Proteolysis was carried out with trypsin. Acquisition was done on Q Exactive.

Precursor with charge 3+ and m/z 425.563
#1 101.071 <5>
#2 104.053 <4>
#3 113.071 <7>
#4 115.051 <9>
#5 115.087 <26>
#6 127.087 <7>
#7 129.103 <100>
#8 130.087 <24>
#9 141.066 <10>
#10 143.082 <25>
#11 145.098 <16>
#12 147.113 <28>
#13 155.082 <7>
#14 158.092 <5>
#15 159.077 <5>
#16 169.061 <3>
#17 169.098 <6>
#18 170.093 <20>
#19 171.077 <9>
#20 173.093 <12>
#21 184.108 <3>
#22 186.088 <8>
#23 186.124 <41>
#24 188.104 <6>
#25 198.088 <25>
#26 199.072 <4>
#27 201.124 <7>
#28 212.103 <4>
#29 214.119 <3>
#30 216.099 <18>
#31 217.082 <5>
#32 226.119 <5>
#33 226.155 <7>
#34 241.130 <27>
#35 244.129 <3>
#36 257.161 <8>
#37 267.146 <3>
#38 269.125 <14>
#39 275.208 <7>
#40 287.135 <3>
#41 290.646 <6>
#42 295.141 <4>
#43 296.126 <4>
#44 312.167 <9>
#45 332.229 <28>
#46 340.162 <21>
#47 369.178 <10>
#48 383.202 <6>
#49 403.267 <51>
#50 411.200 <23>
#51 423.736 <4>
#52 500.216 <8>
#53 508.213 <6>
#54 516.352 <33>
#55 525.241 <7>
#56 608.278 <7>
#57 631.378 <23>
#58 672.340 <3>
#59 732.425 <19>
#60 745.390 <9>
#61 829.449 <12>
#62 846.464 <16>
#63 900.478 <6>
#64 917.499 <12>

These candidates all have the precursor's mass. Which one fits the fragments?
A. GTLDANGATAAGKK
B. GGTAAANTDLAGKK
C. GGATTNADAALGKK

Answer: B (GGTAAANTDLAGKK).

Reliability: confident
Fragment ions:
115.051: b2
115.087: internal-AA-CO
129.103: y1-H2O
130.087: y1-NH3
141.066: internal-GT-H2O
143.082: internal-AA
145.098: internal-TA-CO
147.113: y1
155.082: internal-TA-H2O
158.092: internal-AN-CO
159.077: internal-GT
173.093: internal-TA
186.088: internal-AN
186.124: internal-GK
188.104: a3
198.088: b3-H2O
199.072: internal-TD-H2O
214.119: internal-AAA
216.099: b3
217.082: internal-TD
226.119: internal-TAA-H2O
244.129: internal-TAA
257.161: internal-AGK
269.125: b4-H2O
275.208: y2
287.135: b4
332.229: y3
340.162: b5-H2O
403.267: y4
411.200: b6-H2O
423.736: y8 2+
516.352: y5
525.241: b7-H2O
631.378: y6
732.425: y7
829.449: y8-NH3
846.464: y8
900.478: y9-NH3
917.499: y9